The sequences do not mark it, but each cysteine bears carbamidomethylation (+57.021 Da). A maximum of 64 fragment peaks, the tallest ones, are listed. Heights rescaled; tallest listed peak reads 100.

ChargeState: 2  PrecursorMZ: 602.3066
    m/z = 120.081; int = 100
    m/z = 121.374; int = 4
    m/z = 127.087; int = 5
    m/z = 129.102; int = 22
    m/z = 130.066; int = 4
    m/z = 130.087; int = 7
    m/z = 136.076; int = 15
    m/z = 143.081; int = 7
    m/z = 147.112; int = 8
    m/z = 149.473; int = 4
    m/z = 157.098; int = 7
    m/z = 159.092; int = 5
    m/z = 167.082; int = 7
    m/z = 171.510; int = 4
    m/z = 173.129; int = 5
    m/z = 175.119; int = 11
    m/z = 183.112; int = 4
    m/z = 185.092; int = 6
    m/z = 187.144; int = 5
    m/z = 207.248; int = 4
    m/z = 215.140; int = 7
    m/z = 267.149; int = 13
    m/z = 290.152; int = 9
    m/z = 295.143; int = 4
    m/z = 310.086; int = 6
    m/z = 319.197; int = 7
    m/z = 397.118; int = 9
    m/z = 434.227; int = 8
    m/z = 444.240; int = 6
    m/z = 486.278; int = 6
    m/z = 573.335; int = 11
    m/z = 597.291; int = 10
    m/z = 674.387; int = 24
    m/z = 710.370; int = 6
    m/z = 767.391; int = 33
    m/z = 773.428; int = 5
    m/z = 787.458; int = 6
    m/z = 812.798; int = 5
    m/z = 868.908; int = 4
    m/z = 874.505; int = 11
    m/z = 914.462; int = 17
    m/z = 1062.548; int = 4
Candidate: AAFFGLYDTAK
Match confidence: 99%
Could also be: none
Mods: none | Elemental formula: C58H82N12O16 | Calculated mass: 1202.5972 Da | Precursor mass error: +1.2 ppm | Backbone bonds with an ion: 8 of 10
Fragment matches: y1 147.11, y3 319.20, y4 434.23, y5 597.29, y6 710.37, y7 767.39, y8 914.46, b2 143.08, b3 290.15, y1-H2O 129.10, y1-NH3 130.09, internal FF-CO 267.15, internal FF 295.14, immonium F 120.08, immonium Y 136.08

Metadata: The protein sample was treated with trypsin for digestion. Acquisition was done on Q Exactive HF.